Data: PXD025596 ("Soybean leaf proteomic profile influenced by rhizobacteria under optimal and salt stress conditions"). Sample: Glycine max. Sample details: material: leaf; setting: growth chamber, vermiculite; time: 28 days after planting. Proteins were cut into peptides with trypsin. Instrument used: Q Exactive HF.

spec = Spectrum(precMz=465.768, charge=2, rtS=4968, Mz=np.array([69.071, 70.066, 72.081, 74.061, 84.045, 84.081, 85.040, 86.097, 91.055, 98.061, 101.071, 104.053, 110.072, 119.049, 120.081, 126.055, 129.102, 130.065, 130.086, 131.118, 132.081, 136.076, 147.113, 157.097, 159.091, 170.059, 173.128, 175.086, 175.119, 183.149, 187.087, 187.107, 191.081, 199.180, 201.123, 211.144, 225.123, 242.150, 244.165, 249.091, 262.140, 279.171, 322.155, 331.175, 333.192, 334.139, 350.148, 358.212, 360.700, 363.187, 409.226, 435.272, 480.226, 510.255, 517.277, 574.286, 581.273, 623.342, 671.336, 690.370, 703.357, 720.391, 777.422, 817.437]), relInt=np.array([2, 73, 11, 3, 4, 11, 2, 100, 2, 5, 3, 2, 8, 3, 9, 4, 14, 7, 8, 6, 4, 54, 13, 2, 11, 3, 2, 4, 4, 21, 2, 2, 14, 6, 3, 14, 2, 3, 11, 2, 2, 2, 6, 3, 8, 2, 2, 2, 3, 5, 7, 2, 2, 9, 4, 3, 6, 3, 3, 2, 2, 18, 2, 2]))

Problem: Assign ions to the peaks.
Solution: 147.113: y1 +K; 262.140: y2 +D; 363.187: y3 +T; 510.255: y4 +F; 623.342: y5 +I; 720.391: y6 +P; 360.700: y6^2+; 409.226: y7^2+ +P; 211.144: b2 +IP; 129.102: y1-H2O; 130.086: y1-NH3; 183.149: a2; 358.212: internal-PIF; 574.286: internal-PIFTD; 671.336: internal-PPIFTD; 70.066: Imm-P; 74.061: Imm-T; 84.081: Imm-K-NH3; 86.097: Imm-L/I; 120.081: Imm-F

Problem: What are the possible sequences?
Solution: IPPIFTDK [0.99]

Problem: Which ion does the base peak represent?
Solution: The annotation at m/z 86.097 is Imm-L/I, which stands for the immonium ion of leucine or isoleucine.

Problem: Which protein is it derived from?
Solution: Tyrosinase copper-binding domain-containing protein (GLYMA_07G193300, I1KLG6), residues 233 to 240; it is shared, with other genes numbering 2.

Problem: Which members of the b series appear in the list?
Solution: b2.

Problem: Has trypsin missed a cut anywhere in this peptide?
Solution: No missed sites.